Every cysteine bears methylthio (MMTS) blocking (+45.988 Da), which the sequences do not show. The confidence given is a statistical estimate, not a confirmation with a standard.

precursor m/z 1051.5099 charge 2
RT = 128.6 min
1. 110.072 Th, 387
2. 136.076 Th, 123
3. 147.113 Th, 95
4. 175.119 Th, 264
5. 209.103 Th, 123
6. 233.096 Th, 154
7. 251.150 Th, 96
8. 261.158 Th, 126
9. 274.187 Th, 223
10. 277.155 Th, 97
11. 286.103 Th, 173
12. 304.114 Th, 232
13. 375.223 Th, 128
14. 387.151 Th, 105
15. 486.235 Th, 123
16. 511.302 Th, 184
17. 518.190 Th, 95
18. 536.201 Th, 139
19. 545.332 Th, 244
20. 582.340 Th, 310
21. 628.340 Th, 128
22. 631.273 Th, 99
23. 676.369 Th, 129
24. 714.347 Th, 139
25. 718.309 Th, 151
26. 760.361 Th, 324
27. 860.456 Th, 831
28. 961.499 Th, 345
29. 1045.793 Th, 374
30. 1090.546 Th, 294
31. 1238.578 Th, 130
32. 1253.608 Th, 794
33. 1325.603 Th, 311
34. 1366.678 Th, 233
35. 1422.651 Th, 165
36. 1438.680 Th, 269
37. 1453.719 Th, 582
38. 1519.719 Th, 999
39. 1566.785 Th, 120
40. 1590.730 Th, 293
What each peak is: 147.113 [y1 +K], 375.223 [y3 +LD], 545.332 [y5 +GL], 676.369 [y6 +M], 860.456 [y8 +PS], 961.499 [y9 +T], 1090.546 [y10 +E], 1253.608 [y11 +Y], 1366.678 [y12 +I], 1453.719 [y13 +S], 233.096 [b2 +MT], 536.201 [b5 +SDT], 518.190 [b5-H2O], 631.273 [b6-H2O], 718.309 [b7-H2O], 277.155 [internal IY], 286.103 [internal TSD-H2O], 304.114 [internal TSD], 486.235 [internal PSMGL], 136.076 [imm Y]
Proposed sequence: MTSDTLSIYETPSMGLLDK
Confidence: near certain
Modifications: none
Theoretical neutral mass: 2100.9959 Da
Protein match: Eukaryotic translation initiation factor 3 subunit B (EIF3B, A0A8V0ZC55)
Position in protein: 425-443
Precursor neutral mass: 2101.005 Da
Order taken from the database: M1-T2, S3-T5, P12-S13, G15-L16, L17-D18

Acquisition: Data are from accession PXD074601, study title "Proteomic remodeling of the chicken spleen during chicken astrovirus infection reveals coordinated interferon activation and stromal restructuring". Taxon: Gallus gallus. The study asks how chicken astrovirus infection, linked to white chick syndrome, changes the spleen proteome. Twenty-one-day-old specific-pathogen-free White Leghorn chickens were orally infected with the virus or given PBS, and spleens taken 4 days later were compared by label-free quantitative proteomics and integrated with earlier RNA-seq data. The sample: strain: specific-pathogen-free White Leghorn; material: spleen; time: 4 days post-infection. Digestion protease: trypsin. Analysis was carried out on Q Exactive.